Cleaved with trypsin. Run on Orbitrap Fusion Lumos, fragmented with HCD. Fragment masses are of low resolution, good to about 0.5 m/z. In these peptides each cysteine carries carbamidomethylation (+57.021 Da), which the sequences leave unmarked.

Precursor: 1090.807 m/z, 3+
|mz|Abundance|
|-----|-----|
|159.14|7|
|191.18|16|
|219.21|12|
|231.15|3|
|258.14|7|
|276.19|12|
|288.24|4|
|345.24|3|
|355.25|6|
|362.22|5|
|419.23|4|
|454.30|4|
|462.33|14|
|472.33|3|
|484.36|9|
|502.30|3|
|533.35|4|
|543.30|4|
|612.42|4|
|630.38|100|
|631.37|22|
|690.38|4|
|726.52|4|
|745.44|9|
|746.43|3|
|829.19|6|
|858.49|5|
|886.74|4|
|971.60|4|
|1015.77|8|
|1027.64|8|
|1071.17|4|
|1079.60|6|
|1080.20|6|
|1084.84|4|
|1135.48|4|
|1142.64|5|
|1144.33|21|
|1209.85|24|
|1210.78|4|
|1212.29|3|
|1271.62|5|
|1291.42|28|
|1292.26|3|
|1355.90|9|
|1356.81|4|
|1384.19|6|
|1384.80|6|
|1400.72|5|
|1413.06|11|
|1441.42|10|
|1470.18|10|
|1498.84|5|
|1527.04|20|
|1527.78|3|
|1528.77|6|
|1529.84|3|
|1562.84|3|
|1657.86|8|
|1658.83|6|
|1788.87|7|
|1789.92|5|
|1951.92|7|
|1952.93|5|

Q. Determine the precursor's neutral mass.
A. The value is 3269.399 Da, the product of (m/z − 1.00728) and 3.

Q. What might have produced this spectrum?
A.
#1 FAGGGGGGEYMEQEEDWDRDLLLDPAWEK: strong

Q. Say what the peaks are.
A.
- y5, 630.38
- y20++, 1291.42
- y19++, 1209.85
- y5 iso1, 631.37
- y18++, 1144.33
- y27++, 1527.04
- a2, 191.18
- y3, 462.33
- b2, 219.21
- y2 or b3, 276.19
- y23++, 1413.06
- y24++, 1441.42
- y6, 745.44
- y11 or y21++, 1355.90
- b19-H2O++, 1027.64
- y16++, 1015.77
- imm W, 159.14
- y13++, 829.19
- y22++, 1384.19
- y17++, 1079.60
- y7, 858.49
- a5, 362.22
- y4, 533.35
- b8-H2O, 543.30
- a6, 419.23
- b9, 690.38
- y8, 971.60
- y14++, 886.74
- y5-H2O, 612.42
- y6 iso1, 746.43